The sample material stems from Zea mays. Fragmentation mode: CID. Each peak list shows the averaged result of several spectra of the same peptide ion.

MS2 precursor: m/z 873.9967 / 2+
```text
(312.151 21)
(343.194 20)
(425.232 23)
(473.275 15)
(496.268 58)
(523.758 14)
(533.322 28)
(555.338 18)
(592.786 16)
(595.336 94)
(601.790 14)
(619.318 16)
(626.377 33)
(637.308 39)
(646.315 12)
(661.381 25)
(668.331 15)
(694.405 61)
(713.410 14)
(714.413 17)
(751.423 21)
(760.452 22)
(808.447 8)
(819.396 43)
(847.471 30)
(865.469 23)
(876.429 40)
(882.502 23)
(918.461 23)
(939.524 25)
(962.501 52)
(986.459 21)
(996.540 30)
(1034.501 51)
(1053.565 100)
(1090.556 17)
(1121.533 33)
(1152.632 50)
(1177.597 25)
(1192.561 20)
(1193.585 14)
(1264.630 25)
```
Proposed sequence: PVDLAVVGGGPAGLAVAQR [0.99]
Chemical formula: C77H131N23O23
Theoretical neutral mass: 1745.9788 Da
Intensity explained: 51%
Backbone bonds with an ion: 12 of 18
What each peak is:
y4	473.275
y7	714.413
y9	882.502
y10	939.524
y11	996.540
y12	1053.565
y13	1152.632
b3	312.151
b4	425.232
b5	496.268
b6	595.336
b7	694.405
b8	751.423
b9	808.447
b10	865.469
b11	962.501
b13	1090.556